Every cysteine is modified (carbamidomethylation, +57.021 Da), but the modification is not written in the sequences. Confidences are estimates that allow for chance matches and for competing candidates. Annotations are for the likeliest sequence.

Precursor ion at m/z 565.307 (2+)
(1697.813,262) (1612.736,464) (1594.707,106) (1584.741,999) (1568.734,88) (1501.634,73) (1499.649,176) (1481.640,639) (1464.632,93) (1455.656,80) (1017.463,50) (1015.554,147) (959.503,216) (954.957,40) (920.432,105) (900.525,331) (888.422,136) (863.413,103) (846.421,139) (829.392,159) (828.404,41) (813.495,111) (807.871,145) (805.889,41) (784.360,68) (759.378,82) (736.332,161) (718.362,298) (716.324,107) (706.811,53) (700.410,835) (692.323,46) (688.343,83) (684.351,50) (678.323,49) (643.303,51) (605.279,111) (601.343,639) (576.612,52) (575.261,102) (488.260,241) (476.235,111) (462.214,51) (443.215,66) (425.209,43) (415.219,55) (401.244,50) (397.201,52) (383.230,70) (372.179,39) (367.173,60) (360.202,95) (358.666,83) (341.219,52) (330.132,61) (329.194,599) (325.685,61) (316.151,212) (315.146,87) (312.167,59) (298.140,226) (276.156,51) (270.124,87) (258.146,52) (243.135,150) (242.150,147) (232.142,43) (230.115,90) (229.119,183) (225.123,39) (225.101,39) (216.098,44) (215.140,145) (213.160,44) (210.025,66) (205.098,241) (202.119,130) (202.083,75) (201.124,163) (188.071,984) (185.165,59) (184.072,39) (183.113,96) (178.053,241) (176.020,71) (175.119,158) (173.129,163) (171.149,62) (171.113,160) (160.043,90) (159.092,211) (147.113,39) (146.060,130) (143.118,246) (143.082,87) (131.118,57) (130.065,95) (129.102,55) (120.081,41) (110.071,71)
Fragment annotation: 147.113 y1 +K | 276.156 y2 +E | 476.235 y4 +AE | 605.279 y5 +E | 718.362 y6 +L | 846.421 y7 +Q | 959.503 y8 +L | 171.113 b2 +AV | 129.102 y1-H2O | 258.146 y2-H2O | 828.404 y7-H2O | 829.392 y7-NH3 | 143.118 a2
Matches:
1. AVLQLEAEEK | fairly high
Molecular formula: C49H84N12O18
Bonds covered: 7 of 9
Protein: Probable ATP-dependent RNA helicase DDX27 (Ddx27, Q921N6)
Protein positions: 578-587

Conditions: The sample under study is from Mus musculus. Biotinylated peptides bound to streptavidin magnetic beads, incubated with RIPA cell lysate, washed, on-bead trypsin digestion. Sample details: strain: EGFP-SSC cell line; material: spermatogonial stem cell lysate; treatment: H3K9me2 peptide bait; time: 48 h differentiation co-culture; extract: biotin-streptavidin peptide pull-down, on-bead digest. Digestion protease: trypsin. Recorded on Orbitrap Fusion Lumos. Fragment peaks have been charge-reduced to 1+ wherever their charge could be determined.